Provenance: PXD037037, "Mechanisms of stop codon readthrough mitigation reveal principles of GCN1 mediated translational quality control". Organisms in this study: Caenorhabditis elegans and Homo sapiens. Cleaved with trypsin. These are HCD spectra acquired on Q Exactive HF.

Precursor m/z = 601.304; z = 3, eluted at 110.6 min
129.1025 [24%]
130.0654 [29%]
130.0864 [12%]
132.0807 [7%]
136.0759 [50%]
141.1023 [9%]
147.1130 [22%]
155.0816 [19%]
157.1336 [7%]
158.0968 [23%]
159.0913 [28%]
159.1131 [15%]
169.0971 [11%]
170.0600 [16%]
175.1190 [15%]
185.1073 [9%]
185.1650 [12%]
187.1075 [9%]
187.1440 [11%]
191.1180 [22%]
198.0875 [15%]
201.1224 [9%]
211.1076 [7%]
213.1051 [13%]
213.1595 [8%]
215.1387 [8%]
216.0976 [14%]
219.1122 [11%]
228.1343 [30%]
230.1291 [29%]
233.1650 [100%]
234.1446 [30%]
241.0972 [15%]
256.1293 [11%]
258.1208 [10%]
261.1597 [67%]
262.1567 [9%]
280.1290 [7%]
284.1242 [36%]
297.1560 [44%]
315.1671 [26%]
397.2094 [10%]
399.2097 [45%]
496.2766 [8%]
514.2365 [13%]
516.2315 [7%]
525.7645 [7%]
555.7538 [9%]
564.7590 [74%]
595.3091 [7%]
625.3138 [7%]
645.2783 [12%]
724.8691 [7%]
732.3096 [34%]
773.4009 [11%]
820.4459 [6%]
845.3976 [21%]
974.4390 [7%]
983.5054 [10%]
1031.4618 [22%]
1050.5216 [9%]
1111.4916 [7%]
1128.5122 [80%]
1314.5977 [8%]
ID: FLVQSVPGELSMDHSR [very high, 99%]
Mods: none; Theoretical neutral mass: 1800.8829 Da; Intensity explained: 61%; Bond coverage: 10 of 15; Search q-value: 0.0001; Protein's organism: Caenorhabditis elegans
Ions assigned: {"internal-PG": 155.0816, "internal-SV-CO": 159.1131, "internal-SV-H2O": 169.0971, "y1": 175.1190, "internal-LV-CO": 185.1650, "internal-SV": 187.1075, "internal-QS-H2O": 198.0875, "internal-LS": 201.1224, "internal-LV": 213.1595, "internal-QS": 216.0976, "internal-VQ": 228.1343, "a2": 233.1650, "b2": 261.1597, "internal-PGE": 284.1242, "internal-VQS-H2O": 297.1560, "internal-VQS": 315.1671, "internal-PGEL": 397.2094, "y3": 399.2097, "y4": 514.2365, "y9++": 516.2315, "y10-H2O++": 555.7538, "y10++": 564.7590, "y5": 645.2783, "y6": 732.3096, "y7": 845.3976, "y8": 974.4390, "y9": 1031.4618, "y10-NH3": 1111.4916, "y10": 1128.5122}